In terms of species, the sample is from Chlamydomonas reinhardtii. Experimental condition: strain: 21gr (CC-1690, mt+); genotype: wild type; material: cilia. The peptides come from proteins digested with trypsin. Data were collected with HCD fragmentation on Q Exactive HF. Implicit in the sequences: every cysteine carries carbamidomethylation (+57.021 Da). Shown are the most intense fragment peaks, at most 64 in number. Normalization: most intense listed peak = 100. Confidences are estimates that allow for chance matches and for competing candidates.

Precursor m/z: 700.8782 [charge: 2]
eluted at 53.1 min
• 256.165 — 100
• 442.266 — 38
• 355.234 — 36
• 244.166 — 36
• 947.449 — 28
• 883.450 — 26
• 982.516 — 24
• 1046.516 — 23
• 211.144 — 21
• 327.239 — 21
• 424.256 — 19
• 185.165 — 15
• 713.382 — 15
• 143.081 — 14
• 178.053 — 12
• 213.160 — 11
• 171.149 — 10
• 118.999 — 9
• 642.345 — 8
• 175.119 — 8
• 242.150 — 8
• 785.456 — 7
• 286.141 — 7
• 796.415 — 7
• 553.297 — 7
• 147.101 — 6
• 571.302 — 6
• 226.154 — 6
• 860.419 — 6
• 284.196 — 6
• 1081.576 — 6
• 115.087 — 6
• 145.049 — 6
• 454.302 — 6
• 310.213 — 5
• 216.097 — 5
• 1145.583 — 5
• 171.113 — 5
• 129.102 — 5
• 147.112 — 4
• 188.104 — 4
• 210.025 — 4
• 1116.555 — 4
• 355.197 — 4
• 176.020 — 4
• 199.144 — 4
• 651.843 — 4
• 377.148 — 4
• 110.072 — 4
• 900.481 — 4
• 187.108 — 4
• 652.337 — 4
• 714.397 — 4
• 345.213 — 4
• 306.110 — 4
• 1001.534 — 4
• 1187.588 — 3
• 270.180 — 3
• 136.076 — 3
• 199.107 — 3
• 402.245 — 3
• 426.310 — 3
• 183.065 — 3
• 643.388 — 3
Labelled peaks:
m/z 147.112: y_1 +K
m/z 244.166: y_2 +P
m/z 345.213: y_3 +T
m/z 442.266: y_4 +P
m/z 571.302: y_5 +E
m/z 642.345: y_6 +A
m/z 713.382: y_7 +A
m/z 860.419: y_8 +M[Oxidation]
m/z 947.449: y_9 +S
m/z 1046.516: y_10 +V
m/z 1145.583: y_11 +V
m/z 143.081: b_2 +AA
m/z 256.165: b_3 +L
m/z 355.234: b_4 +V
m/z 454.302: b_5 +V
m/z 129.102: y_1-H2O
m/z 226.154: y_2-H2O
m/z 424.256: y_4-H2O
m/z 553.297: y_5-H2O
m/z 796.415: y_8-CH4SO
m/z 883.450: y_9-CH4SO
m/z 982.516: y_10-CH4SO
m/z 115.087: a_2
m/z 327.239: a_4
m/z 426.310: a_5
m/z 171.113: internal-PT-CO
m/z 171.149: internal-VV-CO
m/z 185.165: internal-LV-CO
m/z 187.108: internal-VS
m/z 199.107: internal-PT
m/z 199.144: internal-VV
m/z 213.160: internal-LV
m/z 284.196: internal-ALV
m/z 306.110: internal-SM[Oxidation]A
m/z 377.148: internal-SM[Oxidation]AA
Proposed peptides:
1. AALVVSM[Oxidation]AAEPTPK, confident, 99%
Modified residues: oxidation on M7 | Formula: C61H105N15O20S | Monoisotopic mass: 1399.7381 Da | Precursor mass error: +2.7 ppm | Explained intensity: 76% | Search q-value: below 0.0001 | Protein match: Fungal lipase-type domain-containing protein (CHLRE_09g390615v5, A0A2K3DE56) | Position in protein: 149-162 | Measured neutral mass: 1399.742 Da | Residues whose order the peaks leave open: none